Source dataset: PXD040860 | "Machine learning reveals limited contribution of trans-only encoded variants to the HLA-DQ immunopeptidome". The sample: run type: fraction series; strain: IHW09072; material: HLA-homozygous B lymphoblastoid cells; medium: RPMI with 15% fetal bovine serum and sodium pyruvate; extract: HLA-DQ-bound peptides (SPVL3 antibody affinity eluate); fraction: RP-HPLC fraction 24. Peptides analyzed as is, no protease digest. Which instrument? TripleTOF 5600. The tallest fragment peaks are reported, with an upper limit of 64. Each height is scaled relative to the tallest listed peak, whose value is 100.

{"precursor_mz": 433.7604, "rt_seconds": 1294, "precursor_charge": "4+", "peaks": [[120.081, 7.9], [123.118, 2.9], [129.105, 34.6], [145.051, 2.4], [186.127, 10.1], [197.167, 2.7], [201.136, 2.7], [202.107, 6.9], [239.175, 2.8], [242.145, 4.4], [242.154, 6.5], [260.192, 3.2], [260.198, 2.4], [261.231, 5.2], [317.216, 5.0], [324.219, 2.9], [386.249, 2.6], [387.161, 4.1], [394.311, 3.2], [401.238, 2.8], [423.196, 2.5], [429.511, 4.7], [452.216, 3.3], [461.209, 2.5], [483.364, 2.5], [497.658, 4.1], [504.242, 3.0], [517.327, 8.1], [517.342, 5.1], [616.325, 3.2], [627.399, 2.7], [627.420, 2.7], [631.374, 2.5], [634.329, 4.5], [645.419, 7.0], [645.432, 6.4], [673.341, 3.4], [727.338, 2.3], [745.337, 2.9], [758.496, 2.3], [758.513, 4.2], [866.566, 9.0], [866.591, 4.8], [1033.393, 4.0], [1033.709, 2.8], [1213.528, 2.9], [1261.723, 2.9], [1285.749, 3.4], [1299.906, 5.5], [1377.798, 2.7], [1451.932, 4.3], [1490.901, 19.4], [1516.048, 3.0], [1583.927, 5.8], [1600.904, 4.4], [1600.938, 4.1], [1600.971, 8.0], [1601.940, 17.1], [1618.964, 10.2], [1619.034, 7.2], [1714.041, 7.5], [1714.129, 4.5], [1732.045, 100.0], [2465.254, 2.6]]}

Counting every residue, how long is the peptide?
15 residues.

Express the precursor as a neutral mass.
1731.012 Da; that is (m/z − 1.00728) times 4.

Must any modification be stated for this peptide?
None to report.

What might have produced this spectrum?
LQTKEFQVLKSLGKL
P(correct): 0.99

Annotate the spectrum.
immonium F	120.081
b2	242.154
y2	260.198
y3	317.216
precursor-NH3++++	429.511
internal EFQV	504.242
y5	517.327
y6-H2O	627.420
y11++	631.374
y6	645.432
y7	758.513
y11	1261.723
b11-NH3	1285.749
y13	1490.901
b14-NH3	1583.927
b14	1600.938
y14-NH3	1601.940
y14	1618.964
precursor	1732.045

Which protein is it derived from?
Beta-galactoside alpha-2,6-sialyltransferase 1 (ST6GAL1, P15907), residues 40 to 54.

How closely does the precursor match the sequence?
m/z calculated: 433.7646. Resulting error: -9.8 ppm.

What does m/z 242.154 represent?
At m/z 242.154: b2, corresponding to the first 2 residues (LQ), charge 1+.

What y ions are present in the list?
y2, y3, y5, y6, y7, y11, y13 and y14.